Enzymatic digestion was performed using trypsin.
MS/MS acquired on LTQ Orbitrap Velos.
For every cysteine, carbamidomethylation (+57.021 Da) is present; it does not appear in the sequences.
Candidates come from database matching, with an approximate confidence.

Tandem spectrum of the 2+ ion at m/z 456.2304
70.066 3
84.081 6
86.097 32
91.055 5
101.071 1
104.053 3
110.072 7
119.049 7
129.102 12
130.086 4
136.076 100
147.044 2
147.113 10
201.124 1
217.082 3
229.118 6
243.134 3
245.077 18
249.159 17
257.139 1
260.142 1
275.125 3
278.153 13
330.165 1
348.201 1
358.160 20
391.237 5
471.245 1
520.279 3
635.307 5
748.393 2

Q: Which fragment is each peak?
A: 84.081 (imm(K-NH3)), 86.097 (imm(L/I)), 104.053 (imm(M)), 129.102 (y1-H2O+), 130.086 (y1-NH3+), 136.076 (imm(Y)), 147.113 (y1+), 201.124 (int. LD-CO), 217.082 (int. DE-CO), 229.118 (int. LD), 243.134 (int. EL), 245.077 (int. DE), 249.159 (a2+), 260.142 (y2-H2O+), 278.153 (y2+), 358.160 (int. LDE), 391.237 (y3+), 471.245 (int. LDEL), 520.279 (y4+), 635.307 (y5+), 748.393 (y6+)

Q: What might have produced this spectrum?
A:
1. YLDELMK: 99%

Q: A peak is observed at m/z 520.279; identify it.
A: m/z 520.279 is y4+: the last 4 residues (ELMK), charge 1+.

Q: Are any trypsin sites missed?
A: It has none.